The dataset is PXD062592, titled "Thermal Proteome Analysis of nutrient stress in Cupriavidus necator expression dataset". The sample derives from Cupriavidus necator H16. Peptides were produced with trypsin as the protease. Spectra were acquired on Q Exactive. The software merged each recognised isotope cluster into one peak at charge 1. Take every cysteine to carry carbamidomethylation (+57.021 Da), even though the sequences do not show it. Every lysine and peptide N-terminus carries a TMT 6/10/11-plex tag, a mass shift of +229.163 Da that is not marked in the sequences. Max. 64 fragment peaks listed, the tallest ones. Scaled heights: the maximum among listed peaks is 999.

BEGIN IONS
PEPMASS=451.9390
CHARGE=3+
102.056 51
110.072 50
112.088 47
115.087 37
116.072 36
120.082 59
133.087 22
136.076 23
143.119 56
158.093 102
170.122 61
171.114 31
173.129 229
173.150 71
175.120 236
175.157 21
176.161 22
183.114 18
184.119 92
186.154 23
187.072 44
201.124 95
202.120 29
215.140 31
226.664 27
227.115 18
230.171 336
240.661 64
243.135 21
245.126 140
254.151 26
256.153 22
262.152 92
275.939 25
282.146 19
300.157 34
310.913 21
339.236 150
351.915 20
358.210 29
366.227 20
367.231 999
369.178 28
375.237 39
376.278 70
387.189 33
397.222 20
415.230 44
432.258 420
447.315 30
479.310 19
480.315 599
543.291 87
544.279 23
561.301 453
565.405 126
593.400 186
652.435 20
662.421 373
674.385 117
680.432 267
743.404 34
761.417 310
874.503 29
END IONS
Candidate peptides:
  HLLSIEGLSR | firm
Modified residues: only the fixed ones
Theoretical neutral mass: 1352.7979 Da
Mass error: -2.0 ppm
Cleavages seen: 9 of 9
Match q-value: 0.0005
Taxon: Cupriavidus necator
Neutral mass: 1352.795 Da
Residues the ladder does not order: none
Peak assignments: 102.056 (imm(E)), 110.072 (imm(H)), 112.088 (imm(R-17)), 143.119 (int. GL-28), 158.093 (y1-17), 171.114 (int. GL), 173.129 (int. LS-28), 175.120 (y1), 183.114 (int. LS-18), 184.119 (b1(2+)), 187.072 (int. EG), 201.124 (int. LS), 215.140 (int. IE-28), 230.171 (intact tag), 240.661 (b2(2+)), 243.135 (int. IE), 245.126 (y2-17), 262.152 (y2), 282.146 (int. IEG-18), 300.157 (int. IEG), 339.236 (a1), 358.210 (y3-17), 367.231 (b1), 375.237 (y3), 387.189 (int. SIEG), 415.230 (y4-17), 432.258 (y4), 480.315 (b2), 543.291 (y5-18), 544.279 (y5-17), 561.301 (y5), 565.405 (a3), 593.400 (b3), 652.435 (a4), 662.421 (b4-18), 674.385 (y6), 680.432 (b4), 743.404 (y7-18), 761.417 (y7), 874.503 (y8)